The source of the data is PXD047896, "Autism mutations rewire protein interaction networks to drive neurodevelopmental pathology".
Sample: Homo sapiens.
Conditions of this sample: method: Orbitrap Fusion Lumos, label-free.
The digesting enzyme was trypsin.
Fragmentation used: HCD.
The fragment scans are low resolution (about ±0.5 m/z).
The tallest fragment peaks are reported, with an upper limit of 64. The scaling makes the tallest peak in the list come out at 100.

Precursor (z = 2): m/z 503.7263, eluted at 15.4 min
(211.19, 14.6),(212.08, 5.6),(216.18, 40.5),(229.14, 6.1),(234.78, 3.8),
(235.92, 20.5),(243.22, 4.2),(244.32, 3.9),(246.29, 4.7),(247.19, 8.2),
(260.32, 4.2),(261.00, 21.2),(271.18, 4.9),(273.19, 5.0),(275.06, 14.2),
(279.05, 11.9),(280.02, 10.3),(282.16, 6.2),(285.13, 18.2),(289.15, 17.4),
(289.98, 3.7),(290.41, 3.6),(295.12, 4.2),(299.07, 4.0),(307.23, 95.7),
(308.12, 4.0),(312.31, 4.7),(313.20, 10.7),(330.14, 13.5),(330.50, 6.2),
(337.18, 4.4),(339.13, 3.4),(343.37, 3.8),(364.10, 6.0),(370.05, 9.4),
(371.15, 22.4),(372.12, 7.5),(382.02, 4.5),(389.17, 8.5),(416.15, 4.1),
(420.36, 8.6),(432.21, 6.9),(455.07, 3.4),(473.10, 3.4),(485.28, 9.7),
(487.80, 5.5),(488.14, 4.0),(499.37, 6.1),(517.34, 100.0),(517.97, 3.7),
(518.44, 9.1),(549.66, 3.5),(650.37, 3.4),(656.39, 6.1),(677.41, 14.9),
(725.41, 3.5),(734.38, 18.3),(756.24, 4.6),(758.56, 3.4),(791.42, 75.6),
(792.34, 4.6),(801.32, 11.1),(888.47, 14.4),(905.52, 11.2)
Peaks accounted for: y2 (307.23), y3 (420.36), y4 (517.34), y5 (677.41), y6 (734.38), y7 (791.42), y8 (905.52), b2 (216.18), b3 (273.19), b4 (330.14), y2-H2O (289.15), y4-H2O (499.37), y8-NH3 (888.47), b4-NH3 (313.20), y7 M+1 (792.34)
Sequence: TNGGC(cam)PIC(cam)K
Est. probability: 99%
Other candidates: none close
Formula: C39H67N13O14S2 | Calculated monoisotopic mass: 1005.4372 Da | Error: +0.9 ppm | Intensity explained: 56% | Bond coverage: 7 of 8 | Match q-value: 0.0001 | From protein: Histone acetyltransferase p300 (EP300, Q09472) | Location: 1775-1783 | Observed mass: 1005.438 Da